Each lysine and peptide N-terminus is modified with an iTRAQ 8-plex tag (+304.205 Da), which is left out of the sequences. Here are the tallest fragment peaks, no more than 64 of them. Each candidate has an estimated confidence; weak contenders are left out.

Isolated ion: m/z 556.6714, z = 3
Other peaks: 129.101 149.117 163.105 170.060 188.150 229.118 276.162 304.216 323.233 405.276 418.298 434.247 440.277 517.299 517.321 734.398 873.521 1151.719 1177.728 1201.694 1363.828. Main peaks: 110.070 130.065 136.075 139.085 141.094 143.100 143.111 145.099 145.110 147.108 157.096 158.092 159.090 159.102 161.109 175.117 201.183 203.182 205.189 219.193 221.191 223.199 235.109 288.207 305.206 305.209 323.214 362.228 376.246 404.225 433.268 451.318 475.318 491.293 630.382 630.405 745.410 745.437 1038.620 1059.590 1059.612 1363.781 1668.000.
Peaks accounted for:
y1: 175.117
y2: 276.162
y3: 404.225
y4: 517.299
y5: 630.382
y6: 745.410
y7: 1177.728
b1: 491.293
b3: 1038.620
b4: 1151.719
y1-NH3: 158.092
prec: 1668.000
immonium W: 159.090
tag ion: 305.209
First choice: WKDLLQTR 0.99
Formula: C62[13C]14H126N20[15N]2O19 | Calculated monoisotopic mass: 1666.9980 Da | Error: -3.4 ppm | Explained intensity: 24% | Bonds covered: 7 of 7 | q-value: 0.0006 | Source protein: SAM domain-containing protein (SAMD9L, A0ABI7WMZ1) | Species: Felis catus

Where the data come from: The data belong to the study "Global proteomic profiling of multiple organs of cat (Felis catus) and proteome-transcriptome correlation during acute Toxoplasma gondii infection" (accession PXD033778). Sampled organism(s): Felis catus. Sample conditions: time: 7 days post-infection. The peptides result from digestion with trypsin. The data come from TripleTOF 5600.